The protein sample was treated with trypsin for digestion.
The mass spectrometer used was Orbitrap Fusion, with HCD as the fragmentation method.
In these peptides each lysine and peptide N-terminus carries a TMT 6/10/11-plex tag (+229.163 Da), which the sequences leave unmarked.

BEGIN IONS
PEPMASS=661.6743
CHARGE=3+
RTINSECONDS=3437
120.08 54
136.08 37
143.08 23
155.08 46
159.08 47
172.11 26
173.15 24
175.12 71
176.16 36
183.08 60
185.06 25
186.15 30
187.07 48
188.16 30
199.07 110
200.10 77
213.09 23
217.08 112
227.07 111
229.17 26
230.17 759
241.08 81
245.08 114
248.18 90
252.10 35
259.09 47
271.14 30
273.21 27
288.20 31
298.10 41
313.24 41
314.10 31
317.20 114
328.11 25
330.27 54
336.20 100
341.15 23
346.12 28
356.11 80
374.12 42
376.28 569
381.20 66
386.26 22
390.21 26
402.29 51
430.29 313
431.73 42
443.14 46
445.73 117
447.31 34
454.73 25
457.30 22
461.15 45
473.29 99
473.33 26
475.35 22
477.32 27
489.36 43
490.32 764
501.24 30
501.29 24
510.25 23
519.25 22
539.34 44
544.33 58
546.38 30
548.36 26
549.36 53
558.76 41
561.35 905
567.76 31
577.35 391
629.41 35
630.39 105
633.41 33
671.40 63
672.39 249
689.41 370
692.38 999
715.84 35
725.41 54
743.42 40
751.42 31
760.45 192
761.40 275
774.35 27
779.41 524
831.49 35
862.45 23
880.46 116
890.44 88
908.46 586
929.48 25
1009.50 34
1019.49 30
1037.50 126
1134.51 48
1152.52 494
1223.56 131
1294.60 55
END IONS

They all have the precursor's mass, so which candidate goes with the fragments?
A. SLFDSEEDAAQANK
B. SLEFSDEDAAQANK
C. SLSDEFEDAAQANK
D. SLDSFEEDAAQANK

Candidate A. Matching b and y ions: 16 for A, 13 for B, 14 for C and 14 for D.

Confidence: 0.99
Peaks accounted for:
120.08,Imm-F
143.08,internal AA
159.08,internal DA-CO
172.11,internal AQ-CO
187.07,internal DA
199.07,internal SE-H2O
200.10,internal AQ
217.08,internal SE
227.07,internal ED-H2O
230.17,whole tag
241.08,internal EE-H2O
245.08,internal ED
259.09,internal EE
271.14,internal AAQ
317.20,b1
328.11,internal SEE-H2O
346.12,internal SEE
356.11,internal EED-H2O
374.12,internal EED
376.28,y1
402.29,a2
430.29,b2
461.15,internal DSEE
473.29,y2-NH3
490.32,y2
544.33,y3-NH3
549.36,a3
561.35,y3
577.35,b3
671.40,y4-H2O
672.39,y4-NH3
689.41,y4
692.38,b4
743.42,y5-NH3
751.42,a5
760.45,y5
761.40,b5-H2O
779.41,b5
831.49,y6
880.46,a6
890.44,b6-H2O
908.46,b6
1009.50,a7
1019.49,b7-H2O
1037.50,b7
1134.51,b8-H2O
1152.52,b8
1223.56,b9
1294.60,b10